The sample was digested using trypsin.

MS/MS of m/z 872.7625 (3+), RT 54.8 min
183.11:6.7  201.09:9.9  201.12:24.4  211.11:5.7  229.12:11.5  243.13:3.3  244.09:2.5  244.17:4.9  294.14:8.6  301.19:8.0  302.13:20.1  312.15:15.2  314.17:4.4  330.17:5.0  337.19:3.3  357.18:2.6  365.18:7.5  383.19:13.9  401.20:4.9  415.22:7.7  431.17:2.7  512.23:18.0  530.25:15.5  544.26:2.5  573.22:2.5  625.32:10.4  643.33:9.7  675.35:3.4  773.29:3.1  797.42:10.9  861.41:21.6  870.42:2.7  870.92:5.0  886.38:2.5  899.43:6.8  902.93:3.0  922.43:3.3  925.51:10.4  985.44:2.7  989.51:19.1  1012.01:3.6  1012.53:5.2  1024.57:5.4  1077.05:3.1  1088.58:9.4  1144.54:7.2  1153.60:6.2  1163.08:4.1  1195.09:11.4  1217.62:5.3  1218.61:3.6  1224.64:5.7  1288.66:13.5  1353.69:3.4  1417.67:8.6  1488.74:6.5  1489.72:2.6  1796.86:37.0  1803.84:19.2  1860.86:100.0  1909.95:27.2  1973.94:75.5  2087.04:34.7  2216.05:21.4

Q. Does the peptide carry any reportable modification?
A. Yes, list oxidation on M21.

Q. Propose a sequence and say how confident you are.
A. EVTAEILGGEEAEAEVKGENM(ox)LGPK (prob. 0.99)

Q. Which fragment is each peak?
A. 201.09 int AE; 201.12 a2+; 211.11 b2-H2O+; 229.12 b2+; 243.13 int EI; 244.09 int EN; 244.17 y2+; 301.19 y3+; 302.13 int TAE; 312.15 b3-H2O+; 314.17 int AEI; 330.17 b3+; 357.18 int LGGE; 383.19 b4-H2O+; 401.20 b4+; 415.22 int TAEI; 512.23 b5-H2O+; 530.25 b5+; 625.32 b6-H2O+; 643.33 b6+; 675.35 y6+; 797.42 y8-CH4SO+; 861.41 y8+; 922.43 y18-NH3++; 925.51 y9-CH4SO+; 989.51 y9+; 1024.57 y10-CH4SO+; 1088.58 y10+; 1217.62 y11+; 1288.66 y12+; 1353.69 y13-CH4SO+; 1488.74 y14+; 1796.86 y18-CH4SO+; 1803.84 y17+; 1860.86 y18+; 1909.95 y19-CH4SO+; 1973.94 y19+; 2087.04 y20+

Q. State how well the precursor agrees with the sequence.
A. Theory gives m/z 872.7618; the error is then +0.8 ppm.